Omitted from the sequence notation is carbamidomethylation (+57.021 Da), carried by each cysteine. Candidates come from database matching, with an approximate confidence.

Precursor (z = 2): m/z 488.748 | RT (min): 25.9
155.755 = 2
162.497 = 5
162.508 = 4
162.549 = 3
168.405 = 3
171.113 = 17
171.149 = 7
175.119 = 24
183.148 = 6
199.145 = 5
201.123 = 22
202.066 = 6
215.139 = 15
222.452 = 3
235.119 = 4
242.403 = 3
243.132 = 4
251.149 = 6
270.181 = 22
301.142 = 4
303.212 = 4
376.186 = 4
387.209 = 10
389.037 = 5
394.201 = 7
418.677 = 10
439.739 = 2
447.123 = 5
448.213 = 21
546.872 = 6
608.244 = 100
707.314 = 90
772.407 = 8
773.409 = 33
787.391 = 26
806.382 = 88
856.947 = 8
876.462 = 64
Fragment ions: 175.119: y1 +R, 448.213: y4 +TGD, 608.244: y5 +C, 707.314: y6 +V, 806.382: y7 +V, 171.113: b2 +GI, 270.181: b3 +V, 171.149: internal VV-CO, 199.145: internal VV
Suggested sequence: GIVVCTGDR
Match confidence: 0.99
Other possibilities: none in contention
Chemical formula: C39H69N13O14S | Calculated mass: 975.4808 Da | Intensity explained: 57% | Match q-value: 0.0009

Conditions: Sample species: Carassius carassius. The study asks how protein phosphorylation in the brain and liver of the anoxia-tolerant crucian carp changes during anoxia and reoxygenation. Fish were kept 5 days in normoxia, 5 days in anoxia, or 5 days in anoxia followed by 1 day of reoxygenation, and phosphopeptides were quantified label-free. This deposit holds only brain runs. Recorded for this sample: material: brain; extract: phosphopeptides (TiO2 enrichment). Proteins were digested with trypsin. These spectra were measured on Q Exactive.